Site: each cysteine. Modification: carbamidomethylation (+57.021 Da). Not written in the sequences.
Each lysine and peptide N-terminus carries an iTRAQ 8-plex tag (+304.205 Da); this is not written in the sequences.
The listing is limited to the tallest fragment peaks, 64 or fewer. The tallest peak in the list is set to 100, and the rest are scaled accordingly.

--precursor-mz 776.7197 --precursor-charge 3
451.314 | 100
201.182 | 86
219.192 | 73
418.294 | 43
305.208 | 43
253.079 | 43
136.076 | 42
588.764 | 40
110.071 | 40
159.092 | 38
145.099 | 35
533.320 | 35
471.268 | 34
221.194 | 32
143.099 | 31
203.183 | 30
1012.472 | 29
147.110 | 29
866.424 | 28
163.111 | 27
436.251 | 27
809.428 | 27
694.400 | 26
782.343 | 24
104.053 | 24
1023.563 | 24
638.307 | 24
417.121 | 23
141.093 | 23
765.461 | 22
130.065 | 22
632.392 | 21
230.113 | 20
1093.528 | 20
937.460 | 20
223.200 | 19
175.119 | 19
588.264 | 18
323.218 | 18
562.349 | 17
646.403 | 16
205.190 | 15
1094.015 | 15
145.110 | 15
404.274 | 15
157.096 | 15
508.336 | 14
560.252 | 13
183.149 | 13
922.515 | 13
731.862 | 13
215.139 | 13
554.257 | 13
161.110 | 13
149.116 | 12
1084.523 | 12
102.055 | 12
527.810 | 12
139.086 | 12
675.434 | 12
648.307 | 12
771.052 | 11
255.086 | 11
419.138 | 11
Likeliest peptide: MSDLDAMATSVDWQK plus a sodium ion in place of a proton (+21.982 Da), site not determined (prob. 40%)
Ions assigned: imm. M at 104.053 | imm. W at 159.092 | b1 at 436.251 | y1 at 451.314 | y2-NH3 at 562.349 | b3 at 638.307 | y10^2 at 731.862 | y3 at 765.461 | p-NH3^3 at 771.052 | b5 at 866.424 | b6 at 937.460

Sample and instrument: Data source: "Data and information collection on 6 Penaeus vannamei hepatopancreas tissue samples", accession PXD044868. Species sampled: Penaeus vannamei. The sample: material: hepatopancreas; treatment: white spot syndrome virus infection; time: 12 h post infection. The peptides come from proteins digested with trypsin. MS used: Q Exactive HF.